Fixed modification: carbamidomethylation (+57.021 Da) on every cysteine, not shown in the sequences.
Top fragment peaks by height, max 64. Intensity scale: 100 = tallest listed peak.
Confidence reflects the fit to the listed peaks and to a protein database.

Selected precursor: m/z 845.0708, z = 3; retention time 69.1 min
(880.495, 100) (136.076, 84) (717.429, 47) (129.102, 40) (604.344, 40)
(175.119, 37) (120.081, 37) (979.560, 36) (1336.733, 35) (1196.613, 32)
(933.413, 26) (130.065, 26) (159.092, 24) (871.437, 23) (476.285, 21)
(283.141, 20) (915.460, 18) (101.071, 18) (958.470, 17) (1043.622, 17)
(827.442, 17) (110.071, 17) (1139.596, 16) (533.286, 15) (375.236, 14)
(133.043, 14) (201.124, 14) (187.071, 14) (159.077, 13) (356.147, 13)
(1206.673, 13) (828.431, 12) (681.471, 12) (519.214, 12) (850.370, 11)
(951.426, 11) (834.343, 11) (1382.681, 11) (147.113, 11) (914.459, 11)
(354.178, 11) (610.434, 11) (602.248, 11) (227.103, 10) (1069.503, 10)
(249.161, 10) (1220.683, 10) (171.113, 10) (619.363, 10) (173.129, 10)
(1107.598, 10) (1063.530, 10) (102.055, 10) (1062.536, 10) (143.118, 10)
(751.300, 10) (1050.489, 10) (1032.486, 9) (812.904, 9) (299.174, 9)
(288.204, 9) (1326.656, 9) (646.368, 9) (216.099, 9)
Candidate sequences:
1) VPEEYTMTVTGEGCVYLQTSLR (confident)
Formula: C109H173N27O38S2 | Share of listed intensity explained: 56% | Taxon: Zalophus californianus
Fragment ions: 175.119 = y1, 288.204 = y2, 375.236 = y3, 476.285 = y4, 604.344 = y5, 717.429 = y6, 880.495 = y7, 979.560 = y8, 1139.596 = y9, 1196.613 = y10, 1382.681 = y12, 958.470 = y17++, 850.370 = b7, 951.426 = b8, 1050.489 = b9, 933.413 = b8-H2O, 1032.486 = b9-H2O, 159.077 = internal TG, 173.129 = internal TV-CO, 187.071 = internal GE, 201.124 = internal TV, 227.103 = internal PE, 356.147 = internal PEE, 519.214 = internal PEEY, 751.300 = internal PEEYTM, 101.071 = Imm-Q, 102.055 = Imm-E, 133.043 = Imm-C(cam), 136.076 = Imm-Y

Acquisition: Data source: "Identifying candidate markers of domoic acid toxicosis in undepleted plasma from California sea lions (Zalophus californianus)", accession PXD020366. Organism: Zalophus californianus. Sample details: material: plasma, undepleted. Proteins were digested with trypsin. The instrument used was Orbitrap Fusion Lumos.